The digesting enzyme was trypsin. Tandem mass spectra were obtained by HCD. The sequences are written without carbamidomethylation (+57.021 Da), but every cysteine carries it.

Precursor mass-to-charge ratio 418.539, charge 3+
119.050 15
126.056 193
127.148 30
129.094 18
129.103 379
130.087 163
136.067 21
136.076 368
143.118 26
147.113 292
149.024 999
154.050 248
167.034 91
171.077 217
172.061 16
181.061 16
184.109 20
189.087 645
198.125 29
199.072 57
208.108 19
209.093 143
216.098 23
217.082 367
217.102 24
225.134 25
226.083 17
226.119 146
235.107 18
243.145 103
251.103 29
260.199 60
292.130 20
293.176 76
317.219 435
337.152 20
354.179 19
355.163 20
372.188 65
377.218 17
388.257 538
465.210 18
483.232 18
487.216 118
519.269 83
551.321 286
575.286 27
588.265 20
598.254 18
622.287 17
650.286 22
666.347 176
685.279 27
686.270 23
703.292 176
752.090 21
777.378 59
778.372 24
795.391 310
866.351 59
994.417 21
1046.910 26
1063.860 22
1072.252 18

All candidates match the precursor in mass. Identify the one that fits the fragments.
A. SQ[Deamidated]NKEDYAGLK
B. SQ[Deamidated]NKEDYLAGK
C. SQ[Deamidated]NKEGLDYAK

Choice A, SQ[Deamidated]NKEDYAGLK.

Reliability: fairly high, 95%
Assigned peaks:
129.10  y1-H2O
130.09  y1-NH3
136.08  Y immonium
147.11  y1
189.09  a2
199.07  b2-H2O
217.08  b2
235.11  int YA
243.15  int NK
260.20  y2
292.13  int YAG
317.22  y3
372.19  int Q[Deamidated]NK
388.26  y4
487.22  int NKED
519.27  y9 2+
551.32  y5
588.27  b5
666.35  y6
685.28  b6-H2O
686.27  b6-NH3
703.29  b6
777.38  y7-H2O
778.37  y7-NH3
795.39  y7
866.35  b7
994.42  b9